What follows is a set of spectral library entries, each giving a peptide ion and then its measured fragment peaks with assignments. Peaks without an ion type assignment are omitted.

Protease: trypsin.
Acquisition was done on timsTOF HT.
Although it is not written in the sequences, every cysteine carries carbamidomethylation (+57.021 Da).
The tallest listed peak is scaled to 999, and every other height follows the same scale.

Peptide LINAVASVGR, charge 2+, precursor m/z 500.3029
mz:285.157; h:33; ann:int. NAV
mz:331.209; h:17; ann:y3
mz:341.220; h:50; ann:b3
mz:412.248; h:21; ann:b4
mz:418.237; h:65; ann:y4
mz:489.277; h:445; ann:y5
mz:494.299; h:14; ann:b5-NH3
mz:511.326; h:13; ann:b5
mz:588.349; h:311; ann:y6
mz:659.383; h:233; ann:y7
mz:756.398; h:58; ann:y8-NH3
mz:773.427; h:999; ann:y8
mz:869.489; h:26; ann:y9-NH3
mz:886.510; h:60; ann:y9
Probability: 99%

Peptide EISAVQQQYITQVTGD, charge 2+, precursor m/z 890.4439
mz:292.116; h:660; ann:y3
mz:401.201; h:254; ann:b4
mz:500.269; h:376; ann:b5
mz:502.222; h:215; ann:y5-NH3
mz:519.237; h:488; ann:y5
mz:620.286; h:623; ann:y6
mz:628.333; h:241; ann:b6
mz:756.389; h:565; ann:b7
mz:884.454; h:409; ann:b8
mz:1047.514; h:699; ann:b9
mz:1142.580; h:251; ann:b10-H2O
mz:1160.599; h:999; ann:b10
mz:1244.636; h:166; ann:b11-NH3
mz:1261.630; h:381; ann:b11
mz:1589.809; h:495; ann:b14
Probability: 99%

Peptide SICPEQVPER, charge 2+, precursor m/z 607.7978
mz:355.163; h:36; ann:int. PEQ
mz:361.154; h:30; ann:b3
mz:401.216; h:117; ann:y3
mz:500.284; h:36; ann:y4
mz:628.343; h:51; ann:y5
mz:837.404; h:32; ann:y7-NH3
mz:854.438; h:782; ann:y7
mz:996.463; h:135; ann:y8-H2O
mz:1014.471; h:999; ann:y8
Probability: 99%